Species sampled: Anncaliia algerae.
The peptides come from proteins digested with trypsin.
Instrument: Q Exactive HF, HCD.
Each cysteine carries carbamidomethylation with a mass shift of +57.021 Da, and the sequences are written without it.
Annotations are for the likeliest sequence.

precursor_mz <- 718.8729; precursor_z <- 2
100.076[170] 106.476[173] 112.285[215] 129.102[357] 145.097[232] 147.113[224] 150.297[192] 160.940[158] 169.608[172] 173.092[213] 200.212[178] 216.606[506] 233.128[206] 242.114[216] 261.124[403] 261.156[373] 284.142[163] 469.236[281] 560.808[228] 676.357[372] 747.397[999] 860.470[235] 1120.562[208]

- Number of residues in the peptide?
  Its length is 14 residues.

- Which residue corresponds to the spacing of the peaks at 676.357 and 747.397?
  A gap of 71.040 fits alanine (A), residue mass 71.037.

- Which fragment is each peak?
  y7 747.397, internal-PY 261.124, y2 261.156, y6 676.357, y1-H2O 129.102, y8 860.470, a2 145.097, y10²⁺ 560.808, y1 147.113, b3-H2O 242.114, b2 173.092, internal-PY-CO 233.128

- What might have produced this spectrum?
  1) ATSGPYIASQTVNK, very high

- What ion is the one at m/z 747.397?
  The peak at m/z 747.397 is the ion y7, which here means the last 7 residues (ASQTVNK), charge 1+.

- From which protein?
  Proteasome subunit beta (H312_01437, A0A059F1U6), residues 52 to 65.

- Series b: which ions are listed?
  b2.

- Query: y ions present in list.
  y1, y2, y6, y7, y8 and y10.